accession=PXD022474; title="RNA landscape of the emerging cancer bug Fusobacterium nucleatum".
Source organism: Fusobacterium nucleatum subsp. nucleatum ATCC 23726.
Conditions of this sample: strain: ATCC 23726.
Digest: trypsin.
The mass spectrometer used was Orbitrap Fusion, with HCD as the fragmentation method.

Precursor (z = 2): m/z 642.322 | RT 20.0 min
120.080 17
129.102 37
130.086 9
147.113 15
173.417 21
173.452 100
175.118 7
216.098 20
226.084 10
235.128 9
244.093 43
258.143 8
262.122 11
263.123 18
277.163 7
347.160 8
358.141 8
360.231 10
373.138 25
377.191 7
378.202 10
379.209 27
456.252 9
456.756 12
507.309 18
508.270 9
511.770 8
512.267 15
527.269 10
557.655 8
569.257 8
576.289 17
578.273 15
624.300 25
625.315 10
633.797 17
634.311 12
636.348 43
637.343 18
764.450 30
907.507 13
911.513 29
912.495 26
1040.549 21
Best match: NEEFKEFGRK [confident]
Mods: none | Molecular formula: C57H86N16O18 | Monoisotopic mass: 1282.6306 Da | Bonds covered: 7 of 9 | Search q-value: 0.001 | Source protein: Elongation factor Ts (tsf, Q8R600) | Location: 88-97 | Taxon: Fusobacterium nucleatum | Measured neutral mass: 1282.629 Da | Residues the ladder does not order: N1-E2, G8-R9
Fragment matches: {"y1 +K": 147.113, "y3 +GR": 360.231, "y4 +F": 507.309, "y5 +E": 636.348, "y6 +K": 764.450, "y7 +F": 911.513, "y7^2+": 456.252, "y8 +E": 1040.549, "b2 +NE": 244.093, "b3 +E": 373.138, "y1-18": 129.102, "y1-17": 130.086, "y8-18^2+": 511.770, "y8-17^2+": 512.267, "y9-18^2+": 576.289, "b2-18": 226.084, "a2": 216.098, "parent-17^2+": 633.797, "internal KE": 258.143, "Imm-F": 120.080}